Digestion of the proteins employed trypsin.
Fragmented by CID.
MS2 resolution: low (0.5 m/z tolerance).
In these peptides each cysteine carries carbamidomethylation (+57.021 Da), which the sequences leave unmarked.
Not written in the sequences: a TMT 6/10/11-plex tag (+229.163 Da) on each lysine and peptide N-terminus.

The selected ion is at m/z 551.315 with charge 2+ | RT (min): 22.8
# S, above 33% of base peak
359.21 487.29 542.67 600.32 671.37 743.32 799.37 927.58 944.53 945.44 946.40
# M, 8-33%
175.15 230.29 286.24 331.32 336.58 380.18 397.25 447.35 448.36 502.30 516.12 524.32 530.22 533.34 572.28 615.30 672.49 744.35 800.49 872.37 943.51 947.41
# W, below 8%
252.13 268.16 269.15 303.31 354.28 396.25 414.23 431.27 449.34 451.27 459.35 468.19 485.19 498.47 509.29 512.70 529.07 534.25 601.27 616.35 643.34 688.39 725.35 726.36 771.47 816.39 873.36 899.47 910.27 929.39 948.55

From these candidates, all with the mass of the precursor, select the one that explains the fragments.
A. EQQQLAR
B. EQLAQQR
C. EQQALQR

B, peptide EQLAQQR. Tally of matched b and y ions: 6 for A, 13 for B and 8 for C.

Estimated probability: 0.99
Assignments: precursor-H2O(2+) (542.67), b4 (671.37), b5 (799.37), b3 (600.32), y6 (743.32), b6 (927.58), b1 (359.21), b2 (487.29), y5 (615.30), y4 (502.30), a1 (331.32), y1 (175.15), a3 (572.28), y6 M+1 (744.35), b4 M+1 (672.49), b5 M+1 (800.49), y3 (431.27), b3 M+1 (601.27), y3-NH3 (414.23), y6-NH3 (726.36), a5 (771.47), a6 (899.47), y2 (303.31), y6-H2O (725.35), a2 (459.35), y4-NH3 (485.19), a4 (643.34), y5 M+1 (616.35)